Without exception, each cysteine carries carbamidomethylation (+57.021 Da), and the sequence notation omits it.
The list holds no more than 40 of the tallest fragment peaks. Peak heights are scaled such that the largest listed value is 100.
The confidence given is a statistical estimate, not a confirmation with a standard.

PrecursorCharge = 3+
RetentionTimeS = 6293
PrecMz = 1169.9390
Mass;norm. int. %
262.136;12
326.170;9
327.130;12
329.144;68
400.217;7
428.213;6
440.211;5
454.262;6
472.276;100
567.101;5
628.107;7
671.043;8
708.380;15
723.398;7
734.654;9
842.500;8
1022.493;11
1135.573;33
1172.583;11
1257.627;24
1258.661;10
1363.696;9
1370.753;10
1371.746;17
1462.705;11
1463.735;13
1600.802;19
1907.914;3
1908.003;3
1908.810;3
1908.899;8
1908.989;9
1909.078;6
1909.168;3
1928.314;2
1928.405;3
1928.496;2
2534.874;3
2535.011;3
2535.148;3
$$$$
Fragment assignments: 472.276 -> y4+; 329.144 -> b3+; 1135.573 -> b10+; 1257.627 -> y12+; 708.380 -> internal PFHNVL; 327.130 -> internal PND; 262.136 -> y2+; 1022.493 -> b9+; 1370.753 -> y13+; 326.170 -> internal PLD; 1908.989 -> y18+; 1363.696 -> b12+; 842.500 -> y8+; 1908.899 -> b17-NH3+; 400.217 -> a4+; 454.262 -> y4-H2O+; 428.213 -> b4+; 440.211 -> internal PNDL; 1907.914 -> b17-H2O+
Best candidate: DVNVPFHNVLPMVHPNDLVIGGWDISGLPLDK
ID confidence: highly likely, 90%
Modifications: none
Formula: C161H247N41O45S
Explained intensity: 70%
Bonds covered: 11 of 31
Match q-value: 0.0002
Precursor neutral mass: 3506.795 Da
Stretches of unproven order: D1-N3, P5-V9, P11-M12, V13-H14, P15-V19, G21-D24, I25-L28, P29-L30, D31-K32

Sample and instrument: Source species: Sordaria macrospora. Sample details: strain: R19027 (wild type); genotype: wild type; genome: PRJNA391581; material: mycelium; time: 7 days; medium: BMM liquid medium; method: trypsin digestion, pH 8. The proteins had been digested by trypsin.